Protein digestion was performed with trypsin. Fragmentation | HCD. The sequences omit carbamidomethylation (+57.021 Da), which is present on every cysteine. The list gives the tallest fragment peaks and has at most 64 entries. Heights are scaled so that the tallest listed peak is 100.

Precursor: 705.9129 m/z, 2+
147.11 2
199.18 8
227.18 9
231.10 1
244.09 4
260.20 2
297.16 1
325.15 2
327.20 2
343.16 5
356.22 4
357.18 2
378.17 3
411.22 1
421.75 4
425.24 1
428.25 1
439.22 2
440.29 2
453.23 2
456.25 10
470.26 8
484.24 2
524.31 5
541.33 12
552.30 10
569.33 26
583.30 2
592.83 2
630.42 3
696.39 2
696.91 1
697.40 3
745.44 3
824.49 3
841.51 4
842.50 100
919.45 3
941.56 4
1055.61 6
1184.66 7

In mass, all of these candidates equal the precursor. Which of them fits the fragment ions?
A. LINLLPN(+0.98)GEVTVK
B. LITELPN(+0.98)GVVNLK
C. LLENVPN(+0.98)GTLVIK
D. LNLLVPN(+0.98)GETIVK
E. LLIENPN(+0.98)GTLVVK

The answer is C. Count of matched b and y ions: 4 for A, 5 for B, 14 for C, 1 for D and 4 for E.

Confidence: 0.99
Annotated peaks: 842.50 y8 | 569.33 b5 | 541.33 a5 | 552.30 b5-NH3 | 456.25 internal LENV | 227.18 b2 | 199.18 a2 | 470.26 b4 | 1184.66 y11 | 1055.61 y10 | 343.16 internal ENV | 356.22 b3 | 421.75 y8²⁺ | 244.09 internal EN | 941.56 y9 | 824.49 y8-H2O | 745.44 y7 | 697.40 precursor-NH3²⁺ | 630.42 y6 | 357.18 internal LEN | 592.83 y11²⁺ | 583.30 internal PN(+0.98)GTLV | 325.15 internal ENV-H2O | 484.24 internal PN(+0.98)GTL | 260.20 y2 | 147.11 y1 | 453.23 b4-NH3 | 696.91 precursor-H2O²⁺